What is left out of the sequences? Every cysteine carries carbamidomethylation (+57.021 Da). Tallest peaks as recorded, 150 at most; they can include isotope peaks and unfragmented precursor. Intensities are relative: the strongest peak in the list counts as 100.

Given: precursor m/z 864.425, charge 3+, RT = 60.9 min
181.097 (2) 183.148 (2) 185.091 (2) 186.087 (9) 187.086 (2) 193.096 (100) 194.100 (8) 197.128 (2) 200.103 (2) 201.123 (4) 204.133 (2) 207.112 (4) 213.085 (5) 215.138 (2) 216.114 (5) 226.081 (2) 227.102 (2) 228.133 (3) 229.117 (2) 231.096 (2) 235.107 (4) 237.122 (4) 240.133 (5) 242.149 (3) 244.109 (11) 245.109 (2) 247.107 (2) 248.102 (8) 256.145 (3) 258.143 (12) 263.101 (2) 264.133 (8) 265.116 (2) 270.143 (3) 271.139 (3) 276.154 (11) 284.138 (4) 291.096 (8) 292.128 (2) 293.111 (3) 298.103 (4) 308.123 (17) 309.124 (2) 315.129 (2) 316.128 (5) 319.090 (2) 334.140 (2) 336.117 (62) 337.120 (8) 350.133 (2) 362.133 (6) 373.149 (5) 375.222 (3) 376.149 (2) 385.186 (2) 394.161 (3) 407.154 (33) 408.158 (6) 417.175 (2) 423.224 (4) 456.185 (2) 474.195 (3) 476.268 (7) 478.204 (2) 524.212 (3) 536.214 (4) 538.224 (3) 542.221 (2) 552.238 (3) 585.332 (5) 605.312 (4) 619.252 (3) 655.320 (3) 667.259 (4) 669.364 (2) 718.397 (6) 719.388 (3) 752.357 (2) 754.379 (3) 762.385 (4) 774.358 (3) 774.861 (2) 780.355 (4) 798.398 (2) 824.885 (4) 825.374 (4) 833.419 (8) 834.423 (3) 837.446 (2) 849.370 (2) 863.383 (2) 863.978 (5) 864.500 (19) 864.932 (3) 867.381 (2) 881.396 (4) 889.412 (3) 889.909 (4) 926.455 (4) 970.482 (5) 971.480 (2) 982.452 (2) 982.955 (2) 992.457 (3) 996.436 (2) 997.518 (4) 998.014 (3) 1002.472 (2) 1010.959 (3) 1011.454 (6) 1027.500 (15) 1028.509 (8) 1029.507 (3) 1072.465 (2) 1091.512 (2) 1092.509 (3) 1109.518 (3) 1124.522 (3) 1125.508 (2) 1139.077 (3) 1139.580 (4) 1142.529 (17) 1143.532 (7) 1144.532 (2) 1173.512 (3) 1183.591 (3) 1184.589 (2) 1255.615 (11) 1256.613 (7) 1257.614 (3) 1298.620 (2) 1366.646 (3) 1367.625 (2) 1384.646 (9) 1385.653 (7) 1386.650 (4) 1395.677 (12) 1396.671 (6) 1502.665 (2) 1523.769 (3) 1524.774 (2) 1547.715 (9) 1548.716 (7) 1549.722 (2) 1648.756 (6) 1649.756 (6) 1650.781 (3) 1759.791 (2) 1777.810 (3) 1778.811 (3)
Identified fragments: 258.143 -> y2-H2O | 1395.677 -> y13 | 276.154 -> y2 | 186.087 -> b2 | 833.419 -> b16(2+) | 1396.671 -> y13 isotope | 423.224 -> y3 | 997.518 -> y19(2+) | 926.455 -> y8 | 762.385 -> y14(2+) | 1139.580 -> y21(2+) isotope | 298.103 -> b3-NH3 | 1139.077 -> y21(2+) | 1183.591 -> y11 | 998.014 -> y19(2+) isotope | 1523.769 -> y14 | 1298.620 -> y12 | 315.129 -> b3 | 669.364 -> y5 | 1184.589 -> y11 isotope | 1524.774 -> y14 isotope | 798.398 -> y6
Top hit: ANEPWTAQAVKPDGSLGAEFVFEK
Assignment confidence: 90%
Modifications: none; Backbone bonds with an ion: 12 of 23; Protein match: Uncharacterized protein (PTTT1_LOCUS17004, A0A8J9T127); Location: 389-412; Species: Phaeodactylum tricornutum; Observed mass: 2590.253 Da

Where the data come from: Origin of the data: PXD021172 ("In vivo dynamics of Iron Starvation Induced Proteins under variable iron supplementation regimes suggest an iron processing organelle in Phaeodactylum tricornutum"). The material is from Phaeodactylum tricornutum. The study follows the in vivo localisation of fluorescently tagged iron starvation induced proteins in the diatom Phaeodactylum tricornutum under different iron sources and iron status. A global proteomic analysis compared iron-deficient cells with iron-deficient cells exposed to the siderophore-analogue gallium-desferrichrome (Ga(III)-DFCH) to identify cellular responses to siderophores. Experimental condition: material: cells. The protease used was trypsin. Acquired on Q Exactive Plus.